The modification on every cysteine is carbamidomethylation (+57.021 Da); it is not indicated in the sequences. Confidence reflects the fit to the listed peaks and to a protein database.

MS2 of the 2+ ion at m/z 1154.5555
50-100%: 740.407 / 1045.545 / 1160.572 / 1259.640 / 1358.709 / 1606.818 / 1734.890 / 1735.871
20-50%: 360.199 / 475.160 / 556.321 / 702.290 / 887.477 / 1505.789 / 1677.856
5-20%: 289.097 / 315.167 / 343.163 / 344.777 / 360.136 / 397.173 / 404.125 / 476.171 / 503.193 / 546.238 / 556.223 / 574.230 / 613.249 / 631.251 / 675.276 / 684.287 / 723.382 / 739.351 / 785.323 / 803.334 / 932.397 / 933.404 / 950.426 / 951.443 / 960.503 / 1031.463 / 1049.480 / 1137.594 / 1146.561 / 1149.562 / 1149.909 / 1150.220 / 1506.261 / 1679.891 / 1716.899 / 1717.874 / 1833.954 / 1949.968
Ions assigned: [(360.20, "y3+ +GQR"), (556.32, "y5+ +PV"), (740.41, "y7+ +PS"), (887.48, "y8+ +F"), (1045.55, "y10+ +GT"), (1160.57, "y11+ +D"), (1259.64, "y12+ +V"), (1358.71, "y13+ +V"), (1505.79, "y14+ +F"), (1606.82, "y15+ +T"), (1677.86, "y16+ +A"), (1734.89, "y17+ +G"), (1833.95, "y18+ +V"), (360.14, "b3+ +ACQ"), (475.16, "b4+ +D"), (574.23, "b5+ +V"), (631.25, "b6+ +G"), (702.29, "b7+ +A"), (803.33, "b8+ +T"), (1049.48, "b10+ +FV"), (723.38, "y7-NH3+"), (556.22, "b5-H2O+"), (785.32, "b8-H2O+"), (932.40, "b9-H2O+"), (1031.46, "b10-H2O+"), (546.24, "a5+"), (289.10, "internal CQ"), (343.16, "internal QDV"), (404.13, "internal CQD"), (503.19, "internal CQDV"), (933.40, "b9-H2O+ M+1")]
What it could be: {"ACQDVGATFVVDGTFPSPVGQR": 0.99}
Mods: only the fixed ones | Elemental formula: C100H154N28O33S | Calculated mass: 2307.0954 Da | Precursor mass error: +0.5 ppm | Bonds covered: 14 of 21 | Protein: Cys/Met metabolism PLP-dependent enzyme (MXAN_1955, Q1DAY0) | Location: 170-191 | Observed mass: 2307.096 Da

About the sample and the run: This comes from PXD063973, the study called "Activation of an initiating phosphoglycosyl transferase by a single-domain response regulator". Sample species: Myxococcus xanthus DK 1622. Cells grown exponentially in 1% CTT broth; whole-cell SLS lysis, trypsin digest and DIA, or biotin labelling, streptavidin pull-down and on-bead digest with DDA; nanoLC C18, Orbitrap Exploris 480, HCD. Sample details: strain: DK1622 background; material: cells. The sample was digested using trypsin. Instrument: Orbitrap Exploris 480 (fragmentation by HCD).